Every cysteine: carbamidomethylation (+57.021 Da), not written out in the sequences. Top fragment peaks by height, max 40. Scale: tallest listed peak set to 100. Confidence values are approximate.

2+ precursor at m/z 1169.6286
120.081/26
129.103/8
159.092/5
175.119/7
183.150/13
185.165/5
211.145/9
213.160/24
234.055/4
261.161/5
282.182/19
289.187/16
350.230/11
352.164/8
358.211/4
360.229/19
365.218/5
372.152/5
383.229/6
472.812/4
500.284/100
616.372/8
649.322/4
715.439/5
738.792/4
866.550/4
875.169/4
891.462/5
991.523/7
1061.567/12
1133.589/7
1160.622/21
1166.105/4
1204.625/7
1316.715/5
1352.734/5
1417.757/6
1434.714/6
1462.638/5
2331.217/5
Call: IVFFGAGSAATGVATCIVDLVAAK [0.90]
Molecular formula: C106H172N26O31S | Precursor error: +1.0 ppm | Bond coverage: 8 of 23 | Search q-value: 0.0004 | Source protein: Malic enzyme (Tb11.02.3130, Q385M3) | Location: 297-320 | Protein's organism: Trypanosoma brucei | Stretches of unproven order: I1-V2, F4-A10, G12-V13, A14-I17, D19-V21, A22-K24
Fragment assignments:
mz,ion
120.081,Imm-F
213.160,b2
1160.622,y11
360.229,b3
289.187,y3
616.372,y6
352.164,internal FFG
129.103,y1-H2O
1417.757,y14
185.165,a2
1316.715,y13
715.439,y7

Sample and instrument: Sample source (organism): Trypanosoma brucei. Proteins were subjected to digestion with trypsin. These spectra were measured on Q Exactive. The software merged each recognised isotope cluster into one peak at charge 1.